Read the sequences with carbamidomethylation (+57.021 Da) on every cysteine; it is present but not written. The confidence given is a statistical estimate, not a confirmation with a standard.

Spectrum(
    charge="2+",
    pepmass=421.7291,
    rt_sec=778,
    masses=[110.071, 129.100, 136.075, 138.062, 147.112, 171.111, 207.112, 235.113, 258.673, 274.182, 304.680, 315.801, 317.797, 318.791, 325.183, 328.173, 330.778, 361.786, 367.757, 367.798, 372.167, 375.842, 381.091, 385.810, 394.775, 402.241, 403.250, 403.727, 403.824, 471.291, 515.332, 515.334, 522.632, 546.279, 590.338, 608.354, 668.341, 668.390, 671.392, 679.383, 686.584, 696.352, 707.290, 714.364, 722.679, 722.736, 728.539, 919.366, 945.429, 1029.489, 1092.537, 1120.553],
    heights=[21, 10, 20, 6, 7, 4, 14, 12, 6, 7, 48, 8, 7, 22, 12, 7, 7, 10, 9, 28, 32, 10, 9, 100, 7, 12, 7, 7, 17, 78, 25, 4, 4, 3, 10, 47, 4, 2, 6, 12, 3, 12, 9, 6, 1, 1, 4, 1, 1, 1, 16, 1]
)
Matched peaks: 471.291 [y4], 304.680 [y5^2], 608.354 [y5], 372.167 [b3], 110.071 [imm H], 136.075 [imm Y], 207.112 [a2], 235.113 [b4^2], 679.383 [y6], 696.352 [b6], 147.112 [y1]
Hits:
1. YAHPQVK (95%)
PTMs: none | Theoretical neutral mass: 841.4446 Da | Precursor mass error: -1.2 ppm | Intensity explained: 42% | From protein: Eukaryotic translation initiation factor 3 subunit B (CEY00_Acc16162, A0A2R6QPW7) | Residues: 247-253 | Residues whose order the peaks leave open: Q5-V6

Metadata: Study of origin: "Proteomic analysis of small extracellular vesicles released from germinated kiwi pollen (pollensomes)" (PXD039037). The material is from Actinidia chinensis. Sample conditions: material: extracellular vesicles from pollen; treatment: germinated pollen; medium: germination medium (10% sucrose, boric acid, calcium nitrate). Peptides were produced with trypsin as the protease. Spectra were acquired on TripleTOF 6600.